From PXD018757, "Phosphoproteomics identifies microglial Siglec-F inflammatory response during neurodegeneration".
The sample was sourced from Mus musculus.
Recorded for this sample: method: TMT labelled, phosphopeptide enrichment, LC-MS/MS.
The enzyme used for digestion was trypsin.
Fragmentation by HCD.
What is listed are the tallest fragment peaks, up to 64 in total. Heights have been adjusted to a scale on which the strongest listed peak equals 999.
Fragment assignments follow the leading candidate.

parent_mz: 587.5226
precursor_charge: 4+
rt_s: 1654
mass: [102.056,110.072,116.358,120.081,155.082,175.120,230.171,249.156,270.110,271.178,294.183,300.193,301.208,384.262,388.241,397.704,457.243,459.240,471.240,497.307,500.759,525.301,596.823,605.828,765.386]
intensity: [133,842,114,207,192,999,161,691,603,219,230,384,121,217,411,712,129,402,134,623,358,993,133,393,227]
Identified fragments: 175.120 [y1 +R] | 301.208 [b1 +(+229.16)-A] | 388.241 [b2 +S] | 525.301 [b3 +H] | 397.704 [b6²⁺ +PGD] | 471.240 [b7²⁺ +F] | 459.240 [y8-H3PO4²⁺] | 497.307 [a3] | 155.082 [internal PG] | 270.110 [internal PGD] | 110.072 [immonium H] | 120.081 [immonium F] | 230.171 [tag ion]
What it could be: {"(+229.16)-ASHPGDFPLT(+79.97)PHAS(+79.97)PDRR": 0.90}
Mods: a TMT 6/10/11-plex tag on the N-terminus, phosphorylation on T10 and phosphorylation on S14
Molecular formula: C93[13C]4H150N29[15N]O34P2
Calculated monoisotopic mass: 2346.0511 Da
Precursor mass error: +4.4 ppm
Matched intensity: 66%
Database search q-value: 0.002
Source protein: Semaphorin-6B (Sema6b, O54951)
Neutral mass: 2346.061 Da
Order not shown by the fragments: P4-D6, P8-R17